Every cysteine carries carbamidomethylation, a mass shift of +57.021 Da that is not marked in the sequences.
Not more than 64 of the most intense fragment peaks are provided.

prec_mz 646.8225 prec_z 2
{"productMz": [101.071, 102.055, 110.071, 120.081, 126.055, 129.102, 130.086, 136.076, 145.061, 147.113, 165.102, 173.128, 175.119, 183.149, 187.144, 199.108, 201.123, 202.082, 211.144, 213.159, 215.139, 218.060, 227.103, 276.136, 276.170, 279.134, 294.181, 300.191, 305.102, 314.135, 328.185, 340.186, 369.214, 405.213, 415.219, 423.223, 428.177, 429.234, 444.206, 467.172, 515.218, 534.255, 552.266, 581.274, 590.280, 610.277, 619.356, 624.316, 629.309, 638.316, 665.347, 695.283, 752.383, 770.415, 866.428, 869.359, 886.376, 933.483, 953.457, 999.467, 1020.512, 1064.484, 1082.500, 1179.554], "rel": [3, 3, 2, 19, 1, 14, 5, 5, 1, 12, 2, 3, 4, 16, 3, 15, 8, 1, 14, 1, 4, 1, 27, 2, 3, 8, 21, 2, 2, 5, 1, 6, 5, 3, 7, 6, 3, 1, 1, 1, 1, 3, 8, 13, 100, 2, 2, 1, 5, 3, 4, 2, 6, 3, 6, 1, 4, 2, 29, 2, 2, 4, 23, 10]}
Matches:
#1 LPESNSIEEFK | almost certain, 99%
PTMs: none; Formula: C57H89N13O21; Monoisotopic mass: 1291.6296 Da; Error: +0.7 ppm; Intensity explained: 83%; Bond coverage: 10 of 10; Source protein: Fatty acid synthase (PSYICH_LOCUS15116, A0A9P0DBQ1); Protein positions: 29-39; Organism: Psylliodes chrysocephalus; Observed mass: 1291.630 Da; Residues the ladder does not order: none
Ion assignments:
y1 147.113
y2 294.181
y3 423.223
y4 552.266
y5 665.347
y6 752.383
y7 866.428
y8 953.457
y9 1082.500
y10 1179.554
y10++ 590.280
b2 211.144
b3 340.186
b9 999.467
y1-H2O 129.102
y1-NH3 130.086
y2-H2O 276.170
y3-H2O 405.213
y4-H2O 534.255
y9-H2O 1064.484
y10-H2O++ 581.274
b6-H2O 610.277
a2 183.149
int. SI-CO 173.128
int. PE-CO 199.108
int. SI 201.123
int. SN 202.082
int. PE 227.103
int. PES 314.135
int. PESN 428.177
int. NSIE 444.206
imm. E 102.055
imm. F 120.081

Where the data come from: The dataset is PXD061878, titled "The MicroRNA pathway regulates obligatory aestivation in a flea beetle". The sample was obtained from Psylliodes chrysocephalus. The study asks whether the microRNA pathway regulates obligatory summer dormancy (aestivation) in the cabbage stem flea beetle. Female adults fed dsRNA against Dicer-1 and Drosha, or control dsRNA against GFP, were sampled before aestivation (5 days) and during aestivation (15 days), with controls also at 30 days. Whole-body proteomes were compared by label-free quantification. Recorded for this sample: material: whole body, adult females (pool of 4). enzyme=trypsin. Measured on Q Exactive (HCD).